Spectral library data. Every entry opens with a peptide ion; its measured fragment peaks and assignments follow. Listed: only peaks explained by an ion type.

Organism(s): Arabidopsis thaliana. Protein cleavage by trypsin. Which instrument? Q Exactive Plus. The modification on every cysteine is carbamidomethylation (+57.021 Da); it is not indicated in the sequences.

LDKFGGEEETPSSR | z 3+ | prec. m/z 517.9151
[1005.448 77] (b9)
[876.409 73] (b8)
[805.370 77] (y7)
[747.367 74] (b7)
[719.826 59] (y13 2+)
[676.327 163] (y6)
[658.315 64] (y6-H2O)
[547.284 257] (y5)
[446.236 999] (y4)
[349.183 187] (y3)
[274.145 56] (y5 2+)
[244.129 63] (b4-NH3 2+)
[229.117 58] (b2)
[223.621 405] (y4 2+)
[201.123 86] (a2)
[185.092 87] (int. PS)
[175.119 173] (y1)
[120.081 129] (imm F)
ID confidence: very high, 99%

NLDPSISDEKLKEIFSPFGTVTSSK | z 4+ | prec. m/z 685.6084
[1157.582 249] (y11)
[1107.090 74] (y20 2+)
[1051.046 202] (y19 2+ isotope)
[1050.544 136] (y19 2+)
[1010.513 325] (y10)
[923.481 692] (y9)
[826.428 281] (y8)
[799.763 76] (y22 3+)
[738.401 83] (y20 3+)
[679.361 477] (y7)
[622.336 84] (y6)
[521.294 97] (y5)
[505.762 84] (y10 2+)
[500.233 76] (int. PSISD)
[462.244 344] (y9 2+)
[422.223 181] (y4)
[343.161 154] (b3)
[321.177 77] (y3)
[300.118 162] (int. DPS)
[282.108 206] (int. DPS-H2O)
[228.134 432] (b2)
[213.087 84] (int. DP)
[211.108 189] (b2-NH3)
[201.123 110] (int. SI)
[200.139 999] (a2)
ID confidence: very high, 99%